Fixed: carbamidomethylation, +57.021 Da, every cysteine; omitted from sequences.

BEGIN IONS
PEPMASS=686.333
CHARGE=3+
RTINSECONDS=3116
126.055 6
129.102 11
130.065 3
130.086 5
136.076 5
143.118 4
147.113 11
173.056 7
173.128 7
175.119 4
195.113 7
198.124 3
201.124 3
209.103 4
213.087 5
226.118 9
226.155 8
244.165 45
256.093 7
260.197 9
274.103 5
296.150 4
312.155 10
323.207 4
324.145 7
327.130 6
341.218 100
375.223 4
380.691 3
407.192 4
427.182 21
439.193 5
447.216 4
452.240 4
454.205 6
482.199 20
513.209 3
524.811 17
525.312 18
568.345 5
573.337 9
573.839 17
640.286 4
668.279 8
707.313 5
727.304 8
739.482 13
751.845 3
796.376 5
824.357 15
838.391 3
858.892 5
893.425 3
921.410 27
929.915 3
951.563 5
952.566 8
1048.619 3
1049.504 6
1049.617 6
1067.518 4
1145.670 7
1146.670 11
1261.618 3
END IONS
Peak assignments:
- y(1), 147.113
- y(2), 244.165
- y(3), 341.218
- y(9), 1067.518
- y(11), 1261.618
- b(1), 173.056
- b(2), 274.103
- b(4), 482.199
- b(5), 668.279
- b(6), 796.376
- b(7), 893.425
- b(7)²⁺, 447.216
- b(12)²⁺, 751.845
- b(14)²⁺, 858.892
- y(1)-H2O, 129.102
- y(1)-NH3, 130.086
- y(2)-H2O, 226.155
- y(3)-H2O, 323.207
- y(9)-H2O, 1049.504
- b(2)-H2O, 256.093
- b(3)-H2O, 327.130
- a(4), 454.205
- a(5), 640.286
- int PP, 195.113
- int AH, 209.103
- int DP, 213.087
- int HW-CO, 296.150
- int VDP, 312.155
- int HW, 324.145
- int DVDP, 427.182
- int HWK, 452.240
- int PWND, 513.209
- int PPPWND, 707.313
- int PWNDVD, 727.304
Leading candidate: [Carbamyl]-ETAHWKPPPWNDVDPPK
ID confidence: confident, 99%
Molecular formula: C95H133N25O27
Matched intensity: 60%
Source protein: NADH dehydrogenase [ubiquinone] iron-sulfur protein 2, mitochondrial (NDUFS2, O75306)
Observed mass: 2055.977 Da

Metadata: This sample is of Homo sapiens origin. Recorded for this sample: clinical group: histologically normal; time: adult; material: CD4+ T cells; extract: basic reversed-phase peptide fractionation; method: basic reversed-phase fractionation, LTQ Orbitrap Elite; fraction: 07. Proteolytic enzyme: trypsin. Peptide fragmentation: HCD.